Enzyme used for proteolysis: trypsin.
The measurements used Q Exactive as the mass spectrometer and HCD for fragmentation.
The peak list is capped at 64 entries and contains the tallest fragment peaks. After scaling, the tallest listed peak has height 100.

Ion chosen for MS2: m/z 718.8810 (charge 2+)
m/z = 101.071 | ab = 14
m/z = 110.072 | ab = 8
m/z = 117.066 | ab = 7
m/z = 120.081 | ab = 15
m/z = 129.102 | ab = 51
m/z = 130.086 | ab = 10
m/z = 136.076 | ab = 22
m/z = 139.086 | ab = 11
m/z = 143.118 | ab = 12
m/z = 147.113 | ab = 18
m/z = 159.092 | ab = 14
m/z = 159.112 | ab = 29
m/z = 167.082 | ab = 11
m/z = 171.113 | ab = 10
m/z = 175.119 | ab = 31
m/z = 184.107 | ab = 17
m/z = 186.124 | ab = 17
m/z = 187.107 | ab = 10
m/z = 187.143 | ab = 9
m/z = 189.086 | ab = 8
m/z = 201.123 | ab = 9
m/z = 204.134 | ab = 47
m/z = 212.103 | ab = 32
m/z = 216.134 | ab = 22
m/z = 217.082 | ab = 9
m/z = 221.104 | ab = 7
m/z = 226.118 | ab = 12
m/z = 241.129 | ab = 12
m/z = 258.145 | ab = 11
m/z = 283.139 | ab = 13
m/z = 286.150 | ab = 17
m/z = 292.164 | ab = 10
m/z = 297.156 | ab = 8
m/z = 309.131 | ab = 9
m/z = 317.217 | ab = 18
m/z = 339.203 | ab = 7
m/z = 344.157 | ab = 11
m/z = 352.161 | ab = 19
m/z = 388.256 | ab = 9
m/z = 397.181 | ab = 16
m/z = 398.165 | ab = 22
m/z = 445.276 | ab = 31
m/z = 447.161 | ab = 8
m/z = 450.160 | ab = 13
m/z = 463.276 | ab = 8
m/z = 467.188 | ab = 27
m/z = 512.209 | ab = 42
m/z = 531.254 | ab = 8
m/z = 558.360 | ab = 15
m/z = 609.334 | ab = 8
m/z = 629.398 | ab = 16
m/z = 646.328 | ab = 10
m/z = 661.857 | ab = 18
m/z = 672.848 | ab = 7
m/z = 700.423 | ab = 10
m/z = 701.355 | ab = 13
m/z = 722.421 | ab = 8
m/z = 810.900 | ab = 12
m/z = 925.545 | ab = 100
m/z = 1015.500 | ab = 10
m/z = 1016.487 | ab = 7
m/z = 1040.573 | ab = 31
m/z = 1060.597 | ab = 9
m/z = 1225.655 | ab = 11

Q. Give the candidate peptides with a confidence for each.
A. (+57.02)-GPGQDPQAALGALGK
Confidence: probable, 90%

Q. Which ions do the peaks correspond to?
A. 147.113 (y1 +K), 204.134 (y2 +G), 317.217 (y3 +L), 388.256 (y4 +A), 445.276 (y5 +G), 558.360 (y6 +L), 629.398 (y7 +A), 925.545 (y10 +PQA), 463.276 (y10 2+), 1040.573 (y11 +D), 1225.655 (y13 +GQ), 661.857 (y14 2+ +P), 212.103 (b2 +(+57.02)-GP), 397.181 (b4 +GQ), 512.209 (b5 +D), 129.102 (y1-H2O), 130.086 (y1-NH3), 186.124 (y2-H2O), 187.107 (y2-NH3), 184.107 (a2), 241.129 (a3), 143.118 (internal-LG-CO), 171.113 (internal-LG), 226.118 (internal-PQ), 283.139 (internal-PGQ), 297.156 (internal-PQA), 398.165 (internal-PGQD), 101.071 (imm. Q)

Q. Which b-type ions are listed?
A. b2, b4 and b5.

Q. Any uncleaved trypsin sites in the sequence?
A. None were missed.

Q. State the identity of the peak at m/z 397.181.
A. Identity of m/z 397.181: b4 - the first 4 residues (GPGQ), charge 1+.